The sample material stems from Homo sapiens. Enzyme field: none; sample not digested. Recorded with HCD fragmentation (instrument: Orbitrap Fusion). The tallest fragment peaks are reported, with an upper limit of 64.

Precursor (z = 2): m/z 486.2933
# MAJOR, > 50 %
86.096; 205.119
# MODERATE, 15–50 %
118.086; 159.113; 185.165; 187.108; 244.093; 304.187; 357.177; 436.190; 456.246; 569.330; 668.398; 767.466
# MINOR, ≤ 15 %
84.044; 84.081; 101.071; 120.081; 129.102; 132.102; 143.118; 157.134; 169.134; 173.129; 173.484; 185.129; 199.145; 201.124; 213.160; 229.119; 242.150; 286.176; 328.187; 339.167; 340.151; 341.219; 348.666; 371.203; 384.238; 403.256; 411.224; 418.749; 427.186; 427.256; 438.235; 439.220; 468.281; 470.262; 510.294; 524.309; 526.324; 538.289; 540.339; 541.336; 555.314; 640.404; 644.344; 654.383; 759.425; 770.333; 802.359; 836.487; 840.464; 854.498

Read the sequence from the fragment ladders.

Precursor (2+) at m/z 486.2933: neutral mass 970.572 Da.

y series from the C-terminal end, starting value H2O + H+ (19.018):
y1 118.086: +99.068 = V
y2 205.119: +87.033 = S
y3 304.187: +99.068 = V
y4 403.256: +99.069 = V
y? 759.425: +356.169 = a gap (residues unknown)
Interval from the last y ion to the full peptide (MH+): 212.15 = perhaps L/I + V (order unknown)

b series, N-terminal end first, starting from the mass of a proton (1.007):
b2 213.160: +212.153 = perhaps L/I + V (order unknown)
b3 341.219: +128.059 = Q
b4 456.246: +115.027 = D
b5 569.330: +113.084 = L/I
b6 668.398: +99.068 = V
b7 767.466: +99.068 = V
b8 854.498: +87.032 = S
(MH+ - H2O) less the final b ion: 99.07 = V

Putting the steps together: [gap 212.153]QDLVVSV. This is not a full sequence. Mass does not tell L from I, so L stands for either.

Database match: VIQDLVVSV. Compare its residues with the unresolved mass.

Gap 212.153 -> VI (212.152)
Whole peptide: calculated 970.570 Da, measured 970.572.

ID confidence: 99%
Interpreted peaks:
84.044: Imm-Q-NH3
86.096: Imm-L/I
101.071: Imm-Q
118.086: y1
185.165: a2
187.108: y2-H2O
199.145: VV internal
201.124: DL-CO internal
205.119: y2
213.160: b2
229.119: DL internal
242.150: IQ internal
244.093: QD internal
286.176: y3-H2O
304.187: y3
328.187: DLV internal
341.219: b3
357.177: IQD internal
403.256: y4
427.256: DLVV internal
438.235: b4-H2O
439.220: b4-NH3
456.246: b4
470.262: IQDL internal
541.336: a5
569.330: b5
640.404: a6
668.398: b6
759.425: y7
767.466: b7
836.487: b8-H2O
854.498: b8